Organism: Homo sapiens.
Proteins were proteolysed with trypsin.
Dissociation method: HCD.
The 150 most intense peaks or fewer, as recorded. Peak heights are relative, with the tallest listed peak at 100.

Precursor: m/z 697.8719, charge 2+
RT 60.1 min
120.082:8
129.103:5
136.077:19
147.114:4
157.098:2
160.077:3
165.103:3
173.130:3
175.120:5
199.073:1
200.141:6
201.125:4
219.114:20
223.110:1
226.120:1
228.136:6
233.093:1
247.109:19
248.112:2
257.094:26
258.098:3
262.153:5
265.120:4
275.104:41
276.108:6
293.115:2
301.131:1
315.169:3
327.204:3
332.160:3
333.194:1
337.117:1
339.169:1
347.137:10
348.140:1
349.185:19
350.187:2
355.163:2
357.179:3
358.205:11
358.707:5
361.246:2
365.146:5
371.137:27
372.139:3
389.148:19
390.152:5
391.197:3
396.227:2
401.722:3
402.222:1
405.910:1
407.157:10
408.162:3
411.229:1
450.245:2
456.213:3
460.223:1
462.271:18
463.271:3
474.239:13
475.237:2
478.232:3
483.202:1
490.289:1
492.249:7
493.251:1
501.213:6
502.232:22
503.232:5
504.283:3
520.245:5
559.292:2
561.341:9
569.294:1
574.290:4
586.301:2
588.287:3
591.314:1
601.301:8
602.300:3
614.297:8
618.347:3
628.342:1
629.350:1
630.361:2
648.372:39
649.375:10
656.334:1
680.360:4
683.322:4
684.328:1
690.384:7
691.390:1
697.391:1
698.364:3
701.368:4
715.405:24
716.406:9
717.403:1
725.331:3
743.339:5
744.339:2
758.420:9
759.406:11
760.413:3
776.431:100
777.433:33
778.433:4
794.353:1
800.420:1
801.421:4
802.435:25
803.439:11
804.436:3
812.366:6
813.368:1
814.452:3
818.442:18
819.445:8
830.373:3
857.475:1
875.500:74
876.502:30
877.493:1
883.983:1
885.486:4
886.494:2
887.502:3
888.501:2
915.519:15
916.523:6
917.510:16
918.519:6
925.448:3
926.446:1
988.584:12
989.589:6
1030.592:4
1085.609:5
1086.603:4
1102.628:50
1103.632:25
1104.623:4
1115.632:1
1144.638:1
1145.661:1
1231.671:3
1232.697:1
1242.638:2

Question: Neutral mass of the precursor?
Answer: Neutral mass: 1393.729 Da; formula: (m/z − 1.00728) × 2.

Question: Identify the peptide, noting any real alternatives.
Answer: [+42.0106]-YSNLVQSVLSSR
How sure: 0.99

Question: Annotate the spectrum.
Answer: 136.08 [immonium Y], 173.13 [int. LS-CO], 175.12 [y1], 200.14 [int. NL-CO], 201.13 [int. LS], 228.14 [int. NL], 262.15 [y2], 265.12 [a2], 275.10 [b2-H2O], 276.11 [b2-H2O+i], 293.12 [b2], 315.17 [int. SNL], 327.20 [int. NLV], 332.16 [y3-NH3], 349.19 [y3], 350.19 [y3+i], 389.15 [b3-H2O], 390.15 [b3-H2O+i], 407.16 [b3], 408.16 [b3+i], 462.27 [y4], 463.27 [y4+i], 492.25 [a4], 493.25 [a4+i], 502.23 [b4-H2O], 503.23 [b4-H2O+i], 520.25 [b4], 561.34 [y5], 601.30 [b5-H2O], 602.30 [b5-H2O+i], 630.36 [y6-H2O], 648.37 [y6], 649.38 [y6+i], 758.42 [y7-H2O], 759.41 [y7-NH3], 760.41 [y7-NH3+i], 776.43 [y7], 777.43 [y7+i], 778.43 [y7+2i], 875.50 [y8], 876.50 [y8+i], 988.58 [y9], 989.59 [y9+i], 1085.61 [y10-NH3], 1102.63 [y10], 1103.63 [y10+i]

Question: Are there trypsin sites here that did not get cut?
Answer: None were missed.

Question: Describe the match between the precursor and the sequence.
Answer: m/z calculated: 697.8673. Resulting error: +6.5 ppm.

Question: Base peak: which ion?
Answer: You are looking at y7 at m/z 776.431, which corresponds to the last 7 residues (QSVLSSR), charge 1+.

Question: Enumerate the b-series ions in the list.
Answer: b2, b3 and b4.